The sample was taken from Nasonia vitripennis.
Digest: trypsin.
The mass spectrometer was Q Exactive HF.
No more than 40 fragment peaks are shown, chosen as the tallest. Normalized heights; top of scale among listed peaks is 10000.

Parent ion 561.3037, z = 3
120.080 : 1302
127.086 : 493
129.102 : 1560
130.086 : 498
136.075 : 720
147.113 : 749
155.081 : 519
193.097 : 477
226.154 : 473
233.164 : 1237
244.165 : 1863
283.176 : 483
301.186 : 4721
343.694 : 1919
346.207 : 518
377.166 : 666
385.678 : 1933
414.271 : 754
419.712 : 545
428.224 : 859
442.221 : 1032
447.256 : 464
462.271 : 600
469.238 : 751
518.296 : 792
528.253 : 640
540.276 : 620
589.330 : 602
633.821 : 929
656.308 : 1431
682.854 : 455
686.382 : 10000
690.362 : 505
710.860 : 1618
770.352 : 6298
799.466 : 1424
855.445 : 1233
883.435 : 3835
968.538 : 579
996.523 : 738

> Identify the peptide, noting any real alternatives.
DGRGAAQNIIPAATGAAK (confidence 99%)

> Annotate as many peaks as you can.
mz,ion
129.102,y1-H2O
130.086,y1-NH3
147.113,y1
343.694,y8²⁺
346.207,y4
377.166,b8-NH3²⁺
385.678,b8²⁺
442.221,b9²⁺
447.256,y5
469.238,int. PAATGA
518.296,y6
528.253,b6
589.330,y7
656.308,b7
686.382,y8
770.352,b8
799.466,y9
855.445,a9
883.435,b9
996.523,b10

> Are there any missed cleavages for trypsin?
No cut occurred after R3, so the count is 1.